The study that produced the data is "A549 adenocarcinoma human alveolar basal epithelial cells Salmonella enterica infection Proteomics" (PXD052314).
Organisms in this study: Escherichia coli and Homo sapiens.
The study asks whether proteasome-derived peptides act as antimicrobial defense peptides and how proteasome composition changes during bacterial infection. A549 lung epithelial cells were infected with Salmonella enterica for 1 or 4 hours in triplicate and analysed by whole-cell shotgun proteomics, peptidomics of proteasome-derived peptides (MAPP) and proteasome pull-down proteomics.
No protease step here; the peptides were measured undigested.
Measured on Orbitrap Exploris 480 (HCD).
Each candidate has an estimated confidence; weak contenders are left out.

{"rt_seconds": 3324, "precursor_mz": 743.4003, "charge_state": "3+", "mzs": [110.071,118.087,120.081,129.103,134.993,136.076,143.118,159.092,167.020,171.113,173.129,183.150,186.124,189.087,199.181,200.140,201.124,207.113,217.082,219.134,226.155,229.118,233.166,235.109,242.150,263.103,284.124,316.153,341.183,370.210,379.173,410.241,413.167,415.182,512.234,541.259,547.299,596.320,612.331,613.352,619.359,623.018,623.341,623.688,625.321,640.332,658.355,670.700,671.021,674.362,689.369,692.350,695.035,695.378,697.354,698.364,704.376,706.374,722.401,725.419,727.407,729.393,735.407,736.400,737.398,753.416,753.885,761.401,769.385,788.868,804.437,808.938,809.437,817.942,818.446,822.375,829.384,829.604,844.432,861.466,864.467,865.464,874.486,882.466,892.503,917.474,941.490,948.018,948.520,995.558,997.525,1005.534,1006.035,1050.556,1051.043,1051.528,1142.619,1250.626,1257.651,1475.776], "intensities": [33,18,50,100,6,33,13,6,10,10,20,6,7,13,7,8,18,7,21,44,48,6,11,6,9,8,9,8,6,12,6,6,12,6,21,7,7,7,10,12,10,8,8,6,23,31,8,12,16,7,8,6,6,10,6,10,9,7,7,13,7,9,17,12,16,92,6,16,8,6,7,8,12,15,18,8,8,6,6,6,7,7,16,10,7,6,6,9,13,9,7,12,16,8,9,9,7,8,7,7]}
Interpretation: KPGEEVIPKDENGKILFDTV (high)
Formula: C100H162N24O33
Theoretical neutral mass: 2227.1736 Da
Precursor error: +2.4 ppm
Bonds covered: 14 of 19
Peak assignments: 118.09 y1+; 120.08 imm(F); 201.12 y2-H2O+; 219.13 y2+; 226.16 b2+; 284.12 int PGE; 316.15 y3-H2O+; 341.18 int PKD; 413.17 int PGEE; 415.18 int GEEV; 512.23 int PGEEV; 541.26 b5+; 547.30 b10++; 625.32 int PGEEVI; 640.33 b6+; 697.35 b13++; 725.42 a7+; 729.39 y13-H2O++; 735.41 b7-H2O+; 737.40 precursor-H2O+++; 753.42 b7+; 761.40 b14++; 808.94 b15-H2O++; 809.44 b15-NH3++; 817.94 b15++; 818.45 b15++ isotope; 874.49 b16++; 948.02 b17++; 948.52 b17++ isotope; 1005.53 b18++; 1006.04 b18++ isotope; 1050.56 y19++; 1250.63 y11+; 1475.78 y13+